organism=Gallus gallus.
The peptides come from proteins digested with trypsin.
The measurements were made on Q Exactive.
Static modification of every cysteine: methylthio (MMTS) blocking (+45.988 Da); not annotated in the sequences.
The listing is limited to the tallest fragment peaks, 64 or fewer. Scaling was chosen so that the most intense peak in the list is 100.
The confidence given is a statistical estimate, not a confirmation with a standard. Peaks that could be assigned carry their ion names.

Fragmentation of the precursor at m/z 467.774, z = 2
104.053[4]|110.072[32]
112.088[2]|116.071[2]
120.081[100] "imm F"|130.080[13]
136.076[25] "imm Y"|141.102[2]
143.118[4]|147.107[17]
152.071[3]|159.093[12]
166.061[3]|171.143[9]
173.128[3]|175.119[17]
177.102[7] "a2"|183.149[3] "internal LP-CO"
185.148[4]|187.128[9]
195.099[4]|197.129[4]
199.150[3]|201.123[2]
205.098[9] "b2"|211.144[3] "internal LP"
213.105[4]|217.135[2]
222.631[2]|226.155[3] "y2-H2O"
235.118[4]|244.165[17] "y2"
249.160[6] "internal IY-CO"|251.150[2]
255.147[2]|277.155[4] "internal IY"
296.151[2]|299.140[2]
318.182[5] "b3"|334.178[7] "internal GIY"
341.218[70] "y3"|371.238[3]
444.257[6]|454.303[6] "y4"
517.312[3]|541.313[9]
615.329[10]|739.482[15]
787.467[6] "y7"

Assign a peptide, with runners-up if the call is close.
FGIYLPPK - confident, 99%

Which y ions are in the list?
y2, y3, y4 and y7.

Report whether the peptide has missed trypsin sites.
None present.

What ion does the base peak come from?
Identity of m/z 120.081: imm F - the immonium ion of phenylalanine.

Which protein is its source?
S-formylglutathione hydrolase (ESD, A0A8V0XAV4), residues 32 to 39.